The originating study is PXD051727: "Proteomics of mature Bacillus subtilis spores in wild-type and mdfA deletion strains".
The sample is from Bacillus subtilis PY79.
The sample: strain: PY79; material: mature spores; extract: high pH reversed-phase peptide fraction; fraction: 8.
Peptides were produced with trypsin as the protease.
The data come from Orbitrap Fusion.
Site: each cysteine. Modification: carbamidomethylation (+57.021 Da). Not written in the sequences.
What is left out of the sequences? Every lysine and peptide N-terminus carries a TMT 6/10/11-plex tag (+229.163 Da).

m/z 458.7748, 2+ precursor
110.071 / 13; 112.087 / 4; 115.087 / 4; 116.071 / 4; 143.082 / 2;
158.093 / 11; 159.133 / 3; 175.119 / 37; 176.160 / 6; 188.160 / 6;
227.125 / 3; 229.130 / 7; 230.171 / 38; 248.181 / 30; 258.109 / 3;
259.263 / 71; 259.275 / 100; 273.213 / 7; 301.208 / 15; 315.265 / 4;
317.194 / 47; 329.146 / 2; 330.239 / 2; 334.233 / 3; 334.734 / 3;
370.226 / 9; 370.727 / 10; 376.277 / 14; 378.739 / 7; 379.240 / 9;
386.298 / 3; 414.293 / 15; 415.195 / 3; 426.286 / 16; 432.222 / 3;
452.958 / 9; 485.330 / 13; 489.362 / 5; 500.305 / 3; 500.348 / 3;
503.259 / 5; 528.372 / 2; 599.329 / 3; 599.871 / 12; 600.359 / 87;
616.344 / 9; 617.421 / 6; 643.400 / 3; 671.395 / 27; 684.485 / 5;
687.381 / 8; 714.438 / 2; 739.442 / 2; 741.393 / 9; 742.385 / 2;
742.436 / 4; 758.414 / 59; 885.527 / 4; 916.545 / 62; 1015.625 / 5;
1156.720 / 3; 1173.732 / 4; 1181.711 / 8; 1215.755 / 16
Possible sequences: {"ALADAAR": "firm, 99%"}
Formula: C36[13C]4H70N11[15N]O12
Precursor error: +1.1 ppm
Intensity explained: 45%
Bond coverage: 6 of 6
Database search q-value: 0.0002
Protein match: Large ribosomal subunit protein uL18 (rplR, P46899)
Residues: 108-114
Organism: Bacillus subtilis
Neutral mass: 915.535 Da
Peak labels:
| m/z | ion |
|---|---|
| 175.119 | y1 |
| 317.194 | y3 |
| 432.222 | y4 |
| 503.259 | y5 |
| 616.344 | y6 |
| 301.208 | b1 |
| 414.293 | b2 |
| 485.330 | b3 |
| 600.359 | b4 |
| 671.395 | b5 |
| 742.436 | b6 |
| 158.093 | y1-NH3 |
| 229.130 | y2-NH3 |
| 415.195 | y4-NH3 |
| 273.213 | a1 |
| 386.298 | a2 |
| 643.400 | a5 |
| 714.438 | a6 |
| 916.545 | precursor |
| 258.109 | internal ADA |
| 329.146 | internal ADAA |
| 112.087 | imm R-NH3 |
| 230.171 | tag ion |